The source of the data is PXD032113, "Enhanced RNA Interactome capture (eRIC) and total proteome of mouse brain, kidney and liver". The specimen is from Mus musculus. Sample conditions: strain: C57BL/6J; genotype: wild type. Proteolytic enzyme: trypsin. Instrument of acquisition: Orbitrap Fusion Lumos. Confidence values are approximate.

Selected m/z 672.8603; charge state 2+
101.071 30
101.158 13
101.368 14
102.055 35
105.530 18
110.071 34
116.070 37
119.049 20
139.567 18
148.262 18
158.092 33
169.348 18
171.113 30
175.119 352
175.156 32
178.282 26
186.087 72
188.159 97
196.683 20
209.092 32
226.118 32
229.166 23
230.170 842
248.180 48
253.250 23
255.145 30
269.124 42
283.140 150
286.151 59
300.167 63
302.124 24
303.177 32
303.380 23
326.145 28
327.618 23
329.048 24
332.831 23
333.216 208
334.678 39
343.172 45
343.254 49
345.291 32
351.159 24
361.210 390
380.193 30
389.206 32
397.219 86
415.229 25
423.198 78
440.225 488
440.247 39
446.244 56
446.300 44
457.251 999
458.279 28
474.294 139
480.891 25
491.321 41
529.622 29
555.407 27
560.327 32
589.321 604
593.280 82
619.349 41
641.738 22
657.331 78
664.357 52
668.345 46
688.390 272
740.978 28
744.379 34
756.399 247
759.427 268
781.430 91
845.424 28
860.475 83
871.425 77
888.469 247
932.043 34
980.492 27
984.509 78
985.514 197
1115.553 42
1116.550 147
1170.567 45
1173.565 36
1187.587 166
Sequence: [+229.1629]-MIDVAEPGQR, high, 99%
Modified residues: a TMT 6/10/11-plex tag on the N-terminus
Formula: C54[13C]4H98N15[15N]O18S
Calculated mass: 1343.7070 Da
Matched intensity: 72%
Backbone bonds with an ion: 9 of 9
Protein's organism: Mus musculus
Stretches of unproven order: none
Marked peaks:
| m/z | ion |
|---|---|
| 101.071 | Q immonium |
| 102.055 | E immonium |
| 158.092 | y1-NH3 |
| 171.113 | int. VA |
| 175.119 | y1 |
| 186.087 | int. GQ |
| 230.170 | cleaved tag |
| 283.140 | int. PGQ |
| 286.151 | y2-NH3 |
| 303.177 | y2 |
| 333.216 | a1 |
| 343.172 | y3-NH3 |
| 361.210 | b1 |
| 440.225 | y4-NH3 |
| 446.300 | a2 |
| 457.251 | y4 |
| 474.294 | b2 |
| 589.321 | b3 |
| 657.331 | y6 |
| 688.390 | b4 |
| 756.399 | y7 |
| 759.427 | b5 |
| 860.475 | a6 |
| 871.425 | y8 |
| 888.469 | b6 |
| 984.509 | y9 |
| 985.514 | b7 |